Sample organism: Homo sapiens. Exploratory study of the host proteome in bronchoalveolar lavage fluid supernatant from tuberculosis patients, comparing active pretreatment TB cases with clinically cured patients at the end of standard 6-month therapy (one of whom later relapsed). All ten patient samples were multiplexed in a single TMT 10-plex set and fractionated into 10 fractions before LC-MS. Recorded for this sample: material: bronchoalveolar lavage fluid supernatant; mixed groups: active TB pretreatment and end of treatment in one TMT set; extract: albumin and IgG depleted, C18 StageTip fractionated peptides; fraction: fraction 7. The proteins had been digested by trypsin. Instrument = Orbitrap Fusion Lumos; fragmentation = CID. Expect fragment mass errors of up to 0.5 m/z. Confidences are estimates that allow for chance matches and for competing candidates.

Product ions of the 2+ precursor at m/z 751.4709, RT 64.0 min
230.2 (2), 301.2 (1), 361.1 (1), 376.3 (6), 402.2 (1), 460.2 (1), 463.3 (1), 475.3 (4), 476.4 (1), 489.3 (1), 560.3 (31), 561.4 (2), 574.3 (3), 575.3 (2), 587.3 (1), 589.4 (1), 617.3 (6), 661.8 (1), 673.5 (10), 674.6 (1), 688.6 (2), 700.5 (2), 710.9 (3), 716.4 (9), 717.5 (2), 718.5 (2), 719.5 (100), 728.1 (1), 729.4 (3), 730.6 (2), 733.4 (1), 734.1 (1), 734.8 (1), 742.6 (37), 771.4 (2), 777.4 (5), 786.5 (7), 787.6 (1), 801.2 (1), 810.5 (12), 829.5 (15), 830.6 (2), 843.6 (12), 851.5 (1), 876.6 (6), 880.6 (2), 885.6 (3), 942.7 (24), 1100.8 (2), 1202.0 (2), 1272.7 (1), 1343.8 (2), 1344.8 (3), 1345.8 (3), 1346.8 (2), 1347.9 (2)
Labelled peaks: 376.3 y1 +K[TMT6plex], 463.3 y2 +S, 560.3 y3 +P, 673.5 y4 +L, 786.5 y5 +L, 885.6 y6 +V, 1100.8 y8 +SQ, 617.3 b4, 716.4 b5 +V, 829.5 b6 +L, 942.7 b7 +L, 742.6 parent-H2O++, 561.4 y3 iso1, 674.6 y4 iso1, 717.5 b5 iso1, 787.6 y5 iso1, 830.6 b6 iso1
Best match: [TMT6plex]-ATSQVLLPSK[TMT6plex]
Posterior probability: 99%
Modified residues: a TMT 6/10/11-plex tag on the N-terminus and a TMT 6/10/11-plex tag on K10
Formula: C62[13C]8H122N14[15N]2O19
Monoisotopic mass: 1500.9281 Da
Mass error: -0.6 ppm
Bonds covered: 7 of 9
Specificity: one end was not made by the enzyme